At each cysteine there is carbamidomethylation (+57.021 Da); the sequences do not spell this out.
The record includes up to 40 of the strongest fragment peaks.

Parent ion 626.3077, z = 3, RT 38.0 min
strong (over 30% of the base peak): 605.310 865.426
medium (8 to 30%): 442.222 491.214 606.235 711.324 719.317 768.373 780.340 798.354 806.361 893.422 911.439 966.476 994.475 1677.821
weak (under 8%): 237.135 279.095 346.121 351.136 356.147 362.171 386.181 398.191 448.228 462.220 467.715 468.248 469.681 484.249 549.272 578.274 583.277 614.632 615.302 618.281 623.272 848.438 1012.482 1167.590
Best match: AQM[Oxidation]VHQSLTPYTEDLK (very high)
Mods: oxidation on M3
Elemental formula: C81H129N21O28S
Monoisotopic mass: 1875.9037 Da
Observed mass: 1875.901 Da
Residues the ladder does not order: A1-Q2, M3-Q6, T12-K16
Ions assigned: {"y5": 605.310, "y6": 768.373, "y7": 865.426, "y8": 966.476, "y14": 1677.821, "b6": 711.324, "b7": 798.354, "b8": 911.439, "b9": 1012.482, "b7-H2O": 780.340, "b8-H2O": 893.422, "b9-H2O": 994.475, "int VH": 237.135, "int TED": 346.121, "int TPY": 362.171, "int PYTE": 491.214, "int PYTED": 606.235}

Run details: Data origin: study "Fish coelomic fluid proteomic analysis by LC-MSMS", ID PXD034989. Proteolytic enzyme: trypsin. Acquisition was done on timsTOF Pro.